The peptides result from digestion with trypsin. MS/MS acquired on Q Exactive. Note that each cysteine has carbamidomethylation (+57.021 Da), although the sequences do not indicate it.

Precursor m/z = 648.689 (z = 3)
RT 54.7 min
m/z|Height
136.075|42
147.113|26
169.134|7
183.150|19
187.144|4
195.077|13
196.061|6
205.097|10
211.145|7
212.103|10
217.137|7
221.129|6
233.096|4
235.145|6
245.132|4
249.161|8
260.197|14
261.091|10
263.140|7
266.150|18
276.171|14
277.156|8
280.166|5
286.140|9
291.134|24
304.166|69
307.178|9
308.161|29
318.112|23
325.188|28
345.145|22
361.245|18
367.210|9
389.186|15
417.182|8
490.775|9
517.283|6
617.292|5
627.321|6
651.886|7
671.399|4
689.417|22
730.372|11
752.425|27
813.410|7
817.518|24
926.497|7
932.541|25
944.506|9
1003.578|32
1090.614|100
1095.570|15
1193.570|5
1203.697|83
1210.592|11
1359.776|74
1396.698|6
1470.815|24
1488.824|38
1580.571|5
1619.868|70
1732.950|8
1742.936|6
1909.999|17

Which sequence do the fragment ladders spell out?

The neutral mass of the precursor (m/z 648.689, 3+) is 1943.045 Da.

For the y series, read from the C-terminus and start from water plus a proton (19.018):
y1 147.113: +128.095 = K
y2 260.197: +113.084 = L/I
y3 361.245: +101.048 = T
y ion 689.417: +328.172 = an open gap
y ion 817.518: +128.101 = K
y ion 932.541: +115.023 = D
y ion 1003.578: +71.037 = A
y ion 1090.614: +87.036 = S
y ion 1203.697: +113.083 = L/I
y ion 1359.776: +156.079 = tentatively G + V, order unknown
y ion 1488.824: +129.048 = E
y ion 1619.868: +131.044 = M
y ion 1732.950: +113.082 = L/I
From the last y ion to the intact peptide (MH+): 211.10 = tentatively N + P, order unknown

The b series is read from the N-terminus and starts from a proton (1.007):
b2 212.103: +211.096 = tentatively N + P, order unknown
b3 325.188: +113.085 = L/I

Together the steps give [211.096 Da]LME[156.079 Da]LSADK[328.172 Da]TLK, with each open stretch written as its mass. Read L as L or I.

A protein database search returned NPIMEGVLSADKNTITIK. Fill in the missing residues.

NP accounts for the 211.096 gap (calc. 211.096).
GV accounts for the 156.079 gap (calc. 156.090).
NTI accounts for the 328.172 gap (calc. 328.175).
Calculated mass 1943.040 Da; observed 1943.045 Da.

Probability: 99%
Fragment annotation:
ion	m/z
y1	147.11
y2	260.20
y3	361.25
y6	689.42
y7	817.52
y8	932.54
y9	1003.58
y10	1090.61
y11	1203.70
y12^2	651.89
y13	1359.78
y14	1488.82
y15	1619.87
y16	1732.95
b2	212.10
b3	325.19
y14-H2O	1470.82
b2-NH3	195.08
b3-H2O	307.18
b3-NH3	308.16
PI-CO internal	183.15
PI internal	211.15
IM-CO internal	217.14
ME-CO internal	233.10
IM internal	245.13
ME internal	261.09
EGV internal	286.14
MEG internal	318.11
MEGV internal	417.18
PIMEGV internal	627.32